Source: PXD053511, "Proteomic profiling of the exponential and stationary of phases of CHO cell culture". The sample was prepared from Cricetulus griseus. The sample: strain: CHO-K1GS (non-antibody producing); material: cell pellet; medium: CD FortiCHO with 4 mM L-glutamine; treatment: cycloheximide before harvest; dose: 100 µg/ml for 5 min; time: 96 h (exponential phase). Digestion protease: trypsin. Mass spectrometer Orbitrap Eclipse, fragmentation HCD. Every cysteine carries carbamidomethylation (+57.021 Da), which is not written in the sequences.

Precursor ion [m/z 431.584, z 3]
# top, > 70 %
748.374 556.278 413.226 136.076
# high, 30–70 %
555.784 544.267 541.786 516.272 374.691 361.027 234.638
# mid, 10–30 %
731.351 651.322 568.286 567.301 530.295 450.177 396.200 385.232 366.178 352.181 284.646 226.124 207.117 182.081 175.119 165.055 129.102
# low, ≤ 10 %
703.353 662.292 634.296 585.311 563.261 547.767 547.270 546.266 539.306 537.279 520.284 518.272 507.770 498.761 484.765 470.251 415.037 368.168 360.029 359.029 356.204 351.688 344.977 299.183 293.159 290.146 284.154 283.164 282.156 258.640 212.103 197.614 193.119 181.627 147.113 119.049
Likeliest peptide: KSPHVTLPGSAAK - very likely, 90%
Modified residues: none
Theoretical neutral mass: 1291.7248 Da
Intensity explained: 3%
Cleavages seen: 3 of 12
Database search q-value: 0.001
Protein: Nucleolar and spindle-associated protein 1 (Nusap1, G3H104)
Taxon: Cricetulus griseus
Assignments: y1-H2O = 129.10 | y1 = 147.11 | y6 = 530.30 | y11++ = 539.31